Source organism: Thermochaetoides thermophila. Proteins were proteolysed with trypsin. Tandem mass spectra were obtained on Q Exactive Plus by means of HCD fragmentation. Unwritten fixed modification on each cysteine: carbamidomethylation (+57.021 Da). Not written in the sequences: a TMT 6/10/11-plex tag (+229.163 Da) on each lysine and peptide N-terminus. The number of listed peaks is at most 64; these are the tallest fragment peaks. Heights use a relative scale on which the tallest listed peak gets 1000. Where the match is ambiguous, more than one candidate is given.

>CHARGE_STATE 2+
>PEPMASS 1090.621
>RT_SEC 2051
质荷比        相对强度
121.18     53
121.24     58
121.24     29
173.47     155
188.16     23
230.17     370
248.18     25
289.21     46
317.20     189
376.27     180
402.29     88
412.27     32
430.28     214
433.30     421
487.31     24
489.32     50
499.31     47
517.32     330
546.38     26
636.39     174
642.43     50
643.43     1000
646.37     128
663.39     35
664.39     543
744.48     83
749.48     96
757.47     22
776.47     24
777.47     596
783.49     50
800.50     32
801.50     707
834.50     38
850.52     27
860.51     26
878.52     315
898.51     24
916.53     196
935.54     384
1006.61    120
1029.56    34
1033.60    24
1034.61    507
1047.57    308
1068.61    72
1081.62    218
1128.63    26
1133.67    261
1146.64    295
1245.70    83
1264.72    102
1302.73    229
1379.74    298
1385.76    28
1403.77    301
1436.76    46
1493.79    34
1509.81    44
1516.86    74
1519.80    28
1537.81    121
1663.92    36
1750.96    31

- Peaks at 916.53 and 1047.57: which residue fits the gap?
  That is a gap of 131.04, so it matches methionine (M) (residue mass 131.04).

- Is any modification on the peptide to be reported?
  None.

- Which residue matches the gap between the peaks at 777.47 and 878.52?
  Gap 101.05: threonine (T), residue mass 101.05.

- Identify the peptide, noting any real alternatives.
  SLSFITGVVMDGTPIGK 0.99

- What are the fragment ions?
  376.27: y1
433.30: y2
546.38: y3
643.43: y4
744.48: y5
801.50: y6
916.53: y7
1047.57: y8
1146.64: y9
1245.70: y10
1302.73: y11
1403.77: y12
1516.86: y13
1663.92: y14
1750.96: y15
317.20: b1
430.28: b2
517.32: b3
664.39: b4
777.47: b5
878.52: b6
935.54: b7
1034.61: b8
1133.67: b9
1264.72: b10
1379.74: b11
1436.76: b12
1537.81: b13
783.49: y6-H2O
898.51: y7-H2O
1029.56: y8-H2O
1128.63: y9-H2O
1385.76: y12-H2O
412.27: b2-H2O
499.31: b3-H2O
646.37: b4-H2O
860.51: b6-H2O
1519.80: b13-H2O
289.21: a1
402.29: a2
489.32: a3
636.39: a4
749.48: a5
850.52: a6
1006.61: a8
1509.81: a13
1081.62: p-H2O 2+
230.17: cleaved tag